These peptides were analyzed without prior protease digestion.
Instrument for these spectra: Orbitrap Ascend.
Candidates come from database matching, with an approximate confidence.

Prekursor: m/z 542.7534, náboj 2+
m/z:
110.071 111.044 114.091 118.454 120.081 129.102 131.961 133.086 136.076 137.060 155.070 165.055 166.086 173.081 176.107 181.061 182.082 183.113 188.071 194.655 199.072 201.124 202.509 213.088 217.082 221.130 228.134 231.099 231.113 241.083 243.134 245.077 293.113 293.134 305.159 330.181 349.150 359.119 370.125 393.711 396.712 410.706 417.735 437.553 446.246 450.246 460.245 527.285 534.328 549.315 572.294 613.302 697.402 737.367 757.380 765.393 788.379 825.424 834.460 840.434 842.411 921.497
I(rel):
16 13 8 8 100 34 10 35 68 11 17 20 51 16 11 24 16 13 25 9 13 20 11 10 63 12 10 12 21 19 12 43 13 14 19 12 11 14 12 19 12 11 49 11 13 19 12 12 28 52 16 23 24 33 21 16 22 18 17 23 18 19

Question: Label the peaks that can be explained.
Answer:
y1 +F	166.086
y5	613.302
y7 +NL	840.434
b2 +DE	245.077
b3 +N	359.119
b7	788.379
a2	217.082
Imm-F	120.081

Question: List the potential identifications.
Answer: DENLSKTMF - confident, 98%

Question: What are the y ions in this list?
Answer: y1, y5 and y7.

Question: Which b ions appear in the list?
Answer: b2, b3 and b7.